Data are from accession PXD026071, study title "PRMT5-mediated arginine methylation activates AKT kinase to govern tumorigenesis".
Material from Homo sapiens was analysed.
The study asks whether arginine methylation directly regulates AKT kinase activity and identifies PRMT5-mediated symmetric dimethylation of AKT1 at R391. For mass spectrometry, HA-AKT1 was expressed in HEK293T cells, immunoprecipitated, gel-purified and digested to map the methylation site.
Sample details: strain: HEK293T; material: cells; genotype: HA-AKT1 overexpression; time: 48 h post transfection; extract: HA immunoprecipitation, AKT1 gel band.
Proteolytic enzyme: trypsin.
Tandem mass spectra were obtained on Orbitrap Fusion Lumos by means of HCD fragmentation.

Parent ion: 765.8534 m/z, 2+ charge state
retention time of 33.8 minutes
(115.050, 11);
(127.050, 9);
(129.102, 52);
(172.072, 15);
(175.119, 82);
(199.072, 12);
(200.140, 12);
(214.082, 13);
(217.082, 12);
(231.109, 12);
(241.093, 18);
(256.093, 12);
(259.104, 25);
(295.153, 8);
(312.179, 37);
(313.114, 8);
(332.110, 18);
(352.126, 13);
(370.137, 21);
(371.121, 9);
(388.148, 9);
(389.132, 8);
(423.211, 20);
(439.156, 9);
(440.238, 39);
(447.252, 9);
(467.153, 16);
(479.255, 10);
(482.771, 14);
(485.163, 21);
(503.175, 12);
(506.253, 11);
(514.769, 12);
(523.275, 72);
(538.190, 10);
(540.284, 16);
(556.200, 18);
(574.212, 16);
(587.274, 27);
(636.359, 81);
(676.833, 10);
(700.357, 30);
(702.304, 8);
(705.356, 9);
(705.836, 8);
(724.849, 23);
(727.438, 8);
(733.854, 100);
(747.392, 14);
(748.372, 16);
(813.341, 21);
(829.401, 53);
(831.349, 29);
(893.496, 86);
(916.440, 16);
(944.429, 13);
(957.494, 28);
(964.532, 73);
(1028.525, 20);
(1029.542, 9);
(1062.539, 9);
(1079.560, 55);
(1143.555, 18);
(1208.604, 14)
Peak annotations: 175.119 (y1 +R); 312.179 (y2 +H); 440.238 (y3 +Q); 587.274 (y4 +M[+15.9949]); 700.357 (y5 +I); 829.401 (y6 +E); 957.494 (y7 +K); 479.255 (y7(2+)); 1028.525 (y8 +A); 514.769 (y8(2+)); 1143.555 (y9 +D); 115.050 (b2 +GG); 172.072 (b3 +G); 259.104 (b4 +S); 388.148 (b5 +E); 503.175 (b6 +D); 574.212 (b7 +A); 702.304 (b8 +K); 831.349 (b9 +E); 944.429 (b10 +I); 295.153 (y2-NH3); 423.211 (y3-NH3); 523.275 (y4-CH4SO); 636.359 (y5-CH4SO); 893.496 (y7-CH4SO); 447.252 (y7-CH4SO(2+)); 964.532 (y8-CH4SO); 482.771 (y8-CH4SO(2+)); 506.253 (y8-NH3(2+)); 1079.560 (y9-CH4SO); 1208.604 (y10-CH4SO); 241.093 (b4-H2O); 370.137 (b5-H2O); 485.163 (b6-H2O); 556.200 (b7-H2O); 813.341 (b9-H2O); 231.109 (a4); 916.440 (a10); 733.854 (p-CH4SO(2+)); 199.072 (internal SE-H2O); 200.140 (internal AK); 217.082 (internal SE); 332.110 (internal SED); 389.132 (internal GSED)
Hits: {"GGGSEDAKEIM[+15.9949]QHR": "99%"}
PTMs: oxidation on M11
Precursor mass error: +2.0 ppm
Matched intensity: 82%
Cleavages seen: 12 of 13
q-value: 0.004
Protein match: RAC-alpha serine/threonine-protein kinase (AKT1, P31749)
Taxon: Homo sapiens
Precursor neutral mass: 1529.692 Da
Cleavage: one end was not made by the enzyme